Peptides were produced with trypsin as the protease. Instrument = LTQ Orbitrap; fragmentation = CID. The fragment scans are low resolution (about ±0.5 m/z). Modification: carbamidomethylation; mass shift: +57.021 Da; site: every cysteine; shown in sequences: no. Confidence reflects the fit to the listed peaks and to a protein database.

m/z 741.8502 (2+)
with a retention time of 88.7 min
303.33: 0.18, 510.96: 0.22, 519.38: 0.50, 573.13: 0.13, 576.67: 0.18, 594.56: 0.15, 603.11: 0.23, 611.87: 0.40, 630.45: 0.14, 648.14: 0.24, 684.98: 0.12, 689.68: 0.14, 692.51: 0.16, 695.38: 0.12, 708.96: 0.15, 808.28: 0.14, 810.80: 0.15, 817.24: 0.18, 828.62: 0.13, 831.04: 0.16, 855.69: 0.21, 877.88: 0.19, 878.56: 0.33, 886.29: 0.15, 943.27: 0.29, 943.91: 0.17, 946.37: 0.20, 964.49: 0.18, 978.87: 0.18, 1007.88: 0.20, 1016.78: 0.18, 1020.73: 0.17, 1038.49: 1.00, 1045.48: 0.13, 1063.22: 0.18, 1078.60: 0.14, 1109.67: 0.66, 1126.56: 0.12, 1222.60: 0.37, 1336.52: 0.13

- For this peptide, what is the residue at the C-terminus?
  Arginine, R.

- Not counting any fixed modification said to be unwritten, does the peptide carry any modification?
  No, there is none to report.

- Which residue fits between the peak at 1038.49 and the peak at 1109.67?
  The separation is 71.18, consistent with alanine (A) at residue mass 71.04.

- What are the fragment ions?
  303.33: y2 +QR; 519.38: y4 +SE; 648.14: y5 +E; 878.56: y7 +ET; 1038.49: y8 +C; 1109.67: y9 +A; 1222.60: y10 +L; 611.87: y10++; 964.49: b8; 630.45: y5-H2O; 510.96: y8-H2O++; 946.37: b8-H2O

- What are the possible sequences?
  FLLACETESEQR
Match confidence: firm